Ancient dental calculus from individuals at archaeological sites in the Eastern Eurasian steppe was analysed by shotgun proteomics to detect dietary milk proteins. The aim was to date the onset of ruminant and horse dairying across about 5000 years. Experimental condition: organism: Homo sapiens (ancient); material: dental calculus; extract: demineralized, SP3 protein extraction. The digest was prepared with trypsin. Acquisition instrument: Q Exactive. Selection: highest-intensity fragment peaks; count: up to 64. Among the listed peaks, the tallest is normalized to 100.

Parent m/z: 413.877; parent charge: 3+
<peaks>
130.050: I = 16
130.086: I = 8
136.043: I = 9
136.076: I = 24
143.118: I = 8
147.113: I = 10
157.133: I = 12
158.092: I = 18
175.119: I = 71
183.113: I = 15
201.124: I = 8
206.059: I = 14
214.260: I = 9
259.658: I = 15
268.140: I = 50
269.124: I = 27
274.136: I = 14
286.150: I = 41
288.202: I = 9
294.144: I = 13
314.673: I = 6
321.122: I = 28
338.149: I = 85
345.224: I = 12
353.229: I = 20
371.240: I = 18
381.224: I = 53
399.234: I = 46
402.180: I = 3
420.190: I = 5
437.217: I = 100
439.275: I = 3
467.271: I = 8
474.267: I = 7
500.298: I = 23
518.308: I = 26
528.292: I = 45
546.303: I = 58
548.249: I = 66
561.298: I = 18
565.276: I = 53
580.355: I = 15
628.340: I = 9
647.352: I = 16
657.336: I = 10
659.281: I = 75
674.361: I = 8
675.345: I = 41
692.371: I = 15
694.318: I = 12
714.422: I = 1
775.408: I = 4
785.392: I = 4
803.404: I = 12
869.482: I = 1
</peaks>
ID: ERLFEQVM(diox)R
Assignment confidence: 90%
Also possible: none
PTMs: dioxidation on M8
Chemical formula: C52H86N16O17S
Intensity explained: 69%
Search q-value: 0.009
Neutral mass: 1238.609 Da
Peak annotations:
m/z 158.09: y1-NH3
m/z 175.12: y1
m/z 268.14: b2-H2O
m/z 269.12: b2-NH3
m/z 286.15: b2
m/z 321.12: y2-NH3
m/z 338.15: y2
m/z 371.24: a3
m/z 381.22: b3-H2O
m/z 399.23: b3
m/z 420.19: y3-NH3
m/z 437.22: y3
m/z 518.31: a4
m/z 528.29: b4-H2O
m/z 546.30: b4
m/z 548.25: y4-NH3
m/z 565.28: y4
m/z 647.35: a5
m/z 657.34: b5-H2O
m/z 675.35: b5
m/z 694.32: y5
m/z 775.41: a6
m/z 785.39: b6-H2O
m/z 803.40: b6